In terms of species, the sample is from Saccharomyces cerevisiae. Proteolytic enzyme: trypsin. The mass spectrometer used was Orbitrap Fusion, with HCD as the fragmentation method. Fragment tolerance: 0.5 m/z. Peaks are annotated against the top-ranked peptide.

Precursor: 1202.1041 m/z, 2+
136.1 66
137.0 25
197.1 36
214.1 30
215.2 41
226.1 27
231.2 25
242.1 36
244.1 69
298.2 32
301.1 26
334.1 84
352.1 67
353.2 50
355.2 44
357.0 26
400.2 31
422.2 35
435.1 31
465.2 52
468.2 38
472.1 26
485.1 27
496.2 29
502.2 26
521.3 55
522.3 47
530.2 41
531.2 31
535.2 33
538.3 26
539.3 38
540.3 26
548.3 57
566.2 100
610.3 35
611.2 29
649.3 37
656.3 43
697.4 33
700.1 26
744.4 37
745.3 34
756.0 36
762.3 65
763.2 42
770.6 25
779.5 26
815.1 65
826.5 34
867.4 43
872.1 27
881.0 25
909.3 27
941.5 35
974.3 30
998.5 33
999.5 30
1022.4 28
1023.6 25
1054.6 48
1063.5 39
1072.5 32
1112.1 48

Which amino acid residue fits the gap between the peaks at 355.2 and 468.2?
The gap equals 113.0 and corresponds to leucine or isoleucine (L/I), which has a residue mass of 113.1.

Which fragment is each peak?
y2+ 242.1, y3+ 355.2, y4+ 468.2, y6+ 656.3, y8+ 826.5, y9+ 941.5, y10+ 1054.6, b2+ 244.1, b3+ 357.0, b4+ 472.1, b2-H2O+ 226.1, imm Y 136.1

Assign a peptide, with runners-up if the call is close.
DQLDSADYVDNLIDGLSTILSK(+8)
Assignment confidence: 0.99

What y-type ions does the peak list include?
y2, y3, y4, y6, y8, y9 and y10.

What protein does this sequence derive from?
Eukaryotic translation initiation factor 3 subunit C (NIP1, P32497), residues 471 to 492.

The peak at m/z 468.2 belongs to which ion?
That's y4+ at m/z 468.2, in other words the last 4 residues (ILSK), charge 1+.

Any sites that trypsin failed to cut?
No, none.